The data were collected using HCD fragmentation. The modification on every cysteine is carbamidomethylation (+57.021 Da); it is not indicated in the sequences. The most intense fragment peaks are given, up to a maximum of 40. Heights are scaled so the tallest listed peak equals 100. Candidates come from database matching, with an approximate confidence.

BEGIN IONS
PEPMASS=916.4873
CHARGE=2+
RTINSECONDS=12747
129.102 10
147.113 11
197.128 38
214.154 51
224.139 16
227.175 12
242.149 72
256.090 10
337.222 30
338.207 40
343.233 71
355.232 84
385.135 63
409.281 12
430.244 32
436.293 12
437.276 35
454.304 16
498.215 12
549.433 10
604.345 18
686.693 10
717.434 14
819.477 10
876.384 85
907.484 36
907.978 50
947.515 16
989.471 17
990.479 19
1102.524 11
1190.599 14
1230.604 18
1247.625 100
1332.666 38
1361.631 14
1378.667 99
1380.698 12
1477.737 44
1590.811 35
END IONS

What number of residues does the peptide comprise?
Its length is 17 residues.

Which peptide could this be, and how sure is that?
  QLLVMGNEETLGGFPVK, near certain

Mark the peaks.
m/z 129.102: y1-H2O
m/z 147.113: y1
m/z 197.128: int. PV
m/z 214.154: a2
m/z 224.139: b2-H2O
m/z 227.175: int. LL
m/z 242.149: b2
m/z 337.222: b3-H2O
m/z 338.207: b3-NH3
m/z 343.233: y3
m/z 355.232: b3
m/z 436.293: b4-H2O
m/z 437.276: b4-NH3
m/z 454.304: b4
m/z 604.345: y6
m/z 717.434: y7
m/z 907.484: prec-H2O 2+
m/z 907.978: prec-NH3 2+
m/z 947.515: y9
m/z 1190.599: y11
m/z 1230.604: y12-NH3
m/z 1247.625: y12
m/z 1361.631: y13-NH3
m/z 1378.667: y13
m/z 1477.737: y14
m/z 1590.811: y15

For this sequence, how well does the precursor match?
The calculated value is m/z 916.4848, and the resulting error is +2.8 ppm.

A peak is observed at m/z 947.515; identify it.
m/z 947.515: y9, the last 9 residues (ETLGGFPVK), charge 1+.

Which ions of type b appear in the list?
b2, b3 and b4.

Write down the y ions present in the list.
y1, y3, y6, y7, y9, y11, y12, y13, y14 and y15.